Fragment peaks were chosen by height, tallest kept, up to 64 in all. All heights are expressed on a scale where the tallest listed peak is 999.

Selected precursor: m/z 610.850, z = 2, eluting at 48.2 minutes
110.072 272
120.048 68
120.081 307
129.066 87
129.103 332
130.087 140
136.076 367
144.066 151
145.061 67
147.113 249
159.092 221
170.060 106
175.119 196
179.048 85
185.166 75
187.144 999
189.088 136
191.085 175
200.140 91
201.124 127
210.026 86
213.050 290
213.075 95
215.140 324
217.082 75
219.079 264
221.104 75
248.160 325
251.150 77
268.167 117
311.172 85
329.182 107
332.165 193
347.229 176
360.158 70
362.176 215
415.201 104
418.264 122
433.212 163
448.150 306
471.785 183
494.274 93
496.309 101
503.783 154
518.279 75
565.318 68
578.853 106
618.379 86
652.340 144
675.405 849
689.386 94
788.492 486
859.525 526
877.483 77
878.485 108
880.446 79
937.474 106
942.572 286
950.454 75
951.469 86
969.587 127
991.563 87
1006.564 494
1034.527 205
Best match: TLM[+15.9949]ALGSIAVTK, 99%
Formula: C53H97N13O17S
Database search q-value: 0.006
Species: Danio rerio
Order not shown by the fragments: T1-L2, S7-I8
Peaks accounted for: 147.113 [y1+], 248.160 [y2+], 347.229 [y3+], 418.264 [y4+], 618.379 [y6+], 675.405 [y7+], 788.492 [y8+], 859.525 [y9+], 1006.564 [y10+], 503.783 [y10++], 215.140 [b2+], 362.176 [b3+], 433.212 [b4+], 129.103 [y1-H2O+], 130.087 [y1-NH3+], 471.785 [y10-CH4SO++], 415.201 [b4-H2O+], 187.144 [a2+], 578.853 [parent-CH4SO++], 145.061 [int GS], 191.085 [int M[+15.9949]A-CO], 201.124 [int SI], 219.079 [int M[+15.9949]A], 329.182 [int ALGS], 332.165 [int LM[+15.9949]A]

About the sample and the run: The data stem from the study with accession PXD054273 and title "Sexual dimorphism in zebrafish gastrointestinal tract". Species of origin: Danio rerio. Experimental condition: material: gastrointestinal tract. The protease used was trypsin. Spectra from Q Exactive HF, fragmentation method HCD.